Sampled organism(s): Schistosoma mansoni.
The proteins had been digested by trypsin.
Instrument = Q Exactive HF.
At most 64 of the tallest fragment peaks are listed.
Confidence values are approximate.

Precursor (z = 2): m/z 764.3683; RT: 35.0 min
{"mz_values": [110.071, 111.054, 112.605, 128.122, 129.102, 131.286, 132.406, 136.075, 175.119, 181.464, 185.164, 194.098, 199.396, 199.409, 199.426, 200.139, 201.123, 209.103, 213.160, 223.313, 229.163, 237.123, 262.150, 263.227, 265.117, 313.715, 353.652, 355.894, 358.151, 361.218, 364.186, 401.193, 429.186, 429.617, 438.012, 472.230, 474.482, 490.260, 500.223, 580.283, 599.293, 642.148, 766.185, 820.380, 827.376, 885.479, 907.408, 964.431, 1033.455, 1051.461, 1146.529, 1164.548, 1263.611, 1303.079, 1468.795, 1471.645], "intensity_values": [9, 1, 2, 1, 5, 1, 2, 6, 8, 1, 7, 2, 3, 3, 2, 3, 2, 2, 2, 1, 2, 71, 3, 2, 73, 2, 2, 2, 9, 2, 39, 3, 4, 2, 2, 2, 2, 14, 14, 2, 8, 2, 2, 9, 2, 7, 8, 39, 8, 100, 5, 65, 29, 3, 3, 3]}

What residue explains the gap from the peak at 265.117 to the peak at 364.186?
Spacing 99.069 -> valine (V), residue mass 99.068.

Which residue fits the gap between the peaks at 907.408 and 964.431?
gap=57.023; residue=glycine (G); residue mass=57.021

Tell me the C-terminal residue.
R = arginine.

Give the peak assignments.
mz,ion
175.119,y1+
262.150,y2+
361.218,y3+
490.260,y4+
820.380,y7+
907.408,y8+
964.431,y9+
1051.461,y10+
1164.548,y11+
1263.611,y12+
265.117,b2+
364.186,b3+
1033.455,y10-H2O+
1146.529,y11-H2O+
237.123,a2+
185.164,internal VI-CO
201.123,internal IS
213.160,internal VI
136.075,Y immonium

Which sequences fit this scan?
TYVISGSSQDEVSR
Confidence in the match: 0.99

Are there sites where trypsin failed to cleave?
It has none.